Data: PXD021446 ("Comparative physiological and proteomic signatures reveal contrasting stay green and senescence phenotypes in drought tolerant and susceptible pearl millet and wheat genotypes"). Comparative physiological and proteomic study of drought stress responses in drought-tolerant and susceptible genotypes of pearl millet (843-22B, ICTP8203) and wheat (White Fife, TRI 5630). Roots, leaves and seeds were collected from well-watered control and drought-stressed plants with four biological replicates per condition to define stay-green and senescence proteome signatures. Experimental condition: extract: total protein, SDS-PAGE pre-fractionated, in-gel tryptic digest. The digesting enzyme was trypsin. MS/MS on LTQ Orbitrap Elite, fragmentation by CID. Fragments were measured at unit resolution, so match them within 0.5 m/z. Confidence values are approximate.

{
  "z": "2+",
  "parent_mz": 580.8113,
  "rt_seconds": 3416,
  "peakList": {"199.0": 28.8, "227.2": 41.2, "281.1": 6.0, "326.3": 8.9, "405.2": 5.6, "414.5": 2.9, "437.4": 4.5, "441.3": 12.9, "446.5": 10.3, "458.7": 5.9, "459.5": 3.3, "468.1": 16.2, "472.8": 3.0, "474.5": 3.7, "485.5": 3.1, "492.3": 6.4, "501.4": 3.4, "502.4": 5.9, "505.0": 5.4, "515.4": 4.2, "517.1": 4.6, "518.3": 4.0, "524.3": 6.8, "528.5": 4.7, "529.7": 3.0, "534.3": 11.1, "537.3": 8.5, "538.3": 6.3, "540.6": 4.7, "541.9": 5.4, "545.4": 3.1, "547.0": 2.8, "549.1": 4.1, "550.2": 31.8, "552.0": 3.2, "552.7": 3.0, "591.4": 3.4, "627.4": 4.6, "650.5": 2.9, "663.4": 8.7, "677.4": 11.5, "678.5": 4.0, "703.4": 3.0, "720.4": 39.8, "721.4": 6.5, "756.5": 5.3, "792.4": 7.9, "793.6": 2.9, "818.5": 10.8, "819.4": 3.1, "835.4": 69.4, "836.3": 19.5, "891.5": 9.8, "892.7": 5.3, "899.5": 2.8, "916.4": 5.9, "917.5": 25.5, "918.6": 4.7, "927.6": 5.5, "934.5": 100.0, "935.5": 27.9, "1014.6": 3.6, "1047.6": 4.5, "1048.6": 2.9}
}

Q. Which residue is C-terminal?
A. Lysine (K)

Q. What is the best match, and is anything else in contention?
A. ILVDGEEK[Carbamyl]SK
Estimated confidence: good
Lower-ranked matches: none close

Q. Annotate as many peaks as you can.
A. 227.2 b2; 326.3 b3; 405.2 y3; 441.3 b4; 468.1 y8++; 524.3 y9++; 534.3 y4; 627.4 b6; 663.4 y5; 703.4 y6-NH3; 720.4 y6; 721.4 y6 13C; 756.5 b7; 835.4 y7; 836.3 y7 13C; 899.5 a8; 916.4 y8-H2O; 917.5 y8-NH3; 918.6 y8-NH3 13C; 927.6 b8; 934.5 y8; 935.5 y8 13C; 1014.6 b9; 1047.6 y9; 1048.6 y9 13C

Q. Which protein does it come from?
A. Calnexin (CFC21_091619, A0A9R1LGM0, Triticum aestivum), residues 194 to 203; number of other genes with the same peptide: 3.

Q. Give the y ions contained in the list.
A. y3, y4, y5, y6, y7, y8 and y9.

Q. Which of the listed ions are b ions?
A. b2, b3, b4, b6, b7, b8 and b9.